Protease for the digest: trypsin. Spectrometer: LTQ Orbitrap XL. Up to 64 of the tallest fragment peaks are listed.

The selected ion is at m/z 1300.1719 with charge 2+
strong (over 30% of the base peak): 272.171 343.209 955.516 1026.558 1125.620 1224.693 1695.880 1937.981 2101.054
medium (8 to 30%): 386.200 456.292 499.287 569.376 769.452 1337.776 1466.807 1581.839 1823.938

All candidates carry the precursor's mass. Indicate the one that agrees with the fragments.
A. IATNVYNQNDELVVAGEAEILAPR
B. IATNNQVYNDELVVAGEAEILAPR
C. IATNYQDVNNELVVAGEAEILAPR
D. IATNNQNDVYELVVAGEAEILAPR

The answer is A, IATNVYNQNDELVVAGEAEILAPR. b and y ions matched in the spectrum: 17 for A, 13 for B, 11 for C and 11 for D.

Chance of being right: 0.99
Annotation: 272.171 -> y2, 343.209 -> y3, 386.200 -> internal-ATNV, 456.292 -> y4, 499.287 -> b5, 569.376 -> y5, 769.452 -> y7, 955.516 -> y9, 1026.558 -> y10, 1125.620 -> y11, 1224.693 -> y12, 1337.776 -> y13, 1466.807 -> y14, 1581.839 -> y15, 1695.880 -> y16, 1823.938 -> y17, 1937.981 -> y18, 2101.054 -> y19